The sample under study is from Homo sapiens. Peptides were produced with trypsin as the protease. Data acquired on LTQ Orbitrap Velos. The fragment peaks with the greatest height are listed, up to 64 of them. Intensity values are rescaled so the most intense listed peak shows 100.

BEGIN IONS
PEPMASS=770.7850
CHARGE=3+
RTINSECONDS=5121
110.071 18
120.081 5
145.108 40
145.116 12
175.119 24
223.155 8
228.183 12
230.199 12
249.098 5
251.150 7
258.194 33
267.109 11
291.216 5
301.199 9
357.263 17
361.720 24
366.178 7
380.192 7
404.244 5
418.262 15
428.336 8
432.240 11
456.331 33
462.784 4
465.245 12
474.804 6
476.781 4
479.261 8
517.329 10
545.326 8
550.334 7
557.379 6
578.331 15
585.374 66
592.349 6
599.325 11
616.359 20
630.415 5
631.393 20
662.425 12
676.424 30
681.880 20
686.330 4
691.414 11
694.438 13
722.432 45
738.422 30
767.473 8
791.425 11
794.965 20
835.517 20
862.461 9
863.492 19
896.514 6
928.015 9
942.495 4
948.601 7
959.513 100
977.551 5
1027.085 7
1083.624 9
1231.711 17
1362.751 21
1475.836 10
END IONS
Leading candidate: (itraq4)-IVVEHIIMK(itraq4)PAC(cam)PLFVR
Confidence in the match: high, 99%
Competing matches: none close
Chemical formula: C102[13C]6H180N26[15N]2O23S2
Calculated monoisotopic mass: 2309.3360 Da
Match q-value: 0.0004
Interpreted peaks: 959.51 -> y8, 585.37 -> b4, 722.43 -> b5, 456.33 -> b3, 258.19 -> b1, 738.42 -> y11++, 676.42 -> b9++, 175.12 -> y1, 361.72 -> b5++, 1362.75 -> y10, 616.36 -> y9++, 681.88 -> y10++, 794.97 -> y12++, 631.39 -> y5, 835.52 -> b6, 863.49 -> y13++, 110.07 -> imm(H), 1231.71 -> y9, 357.26 -> b2, 418.26 -> b6++, 694.44 -> a5, 230.20 -> a1, 465.25 -> int(VVEH), 267.11 -> int(EH), 791.43 -> y6, 1475.84 -> y11, 517.33 -> int(IMK(itraq4)), 928.02 -> y14++, 862.46 -> y7, 223.16 -> int(HI-CO), 428.34 -> a3, 479.26 -> int(VEHI), 251.15 -> int(HI), 948.60 -> b7, 380.19 -> int(EHI), 1027.09 -> y16++, 366.18 -> int(VEH), 557.38 -> a4, 474.80 -> b7++, 120.08 -> imm(F), 977.55 -> y15++, 249.10 -> int(EH-H2O), 630.42 -> int(IIMK(itraq4)), 404.24 -> int(MK(itraq4)), 686.33 -> int(PAC(cam)PLF), 942.50 -> y8-NH3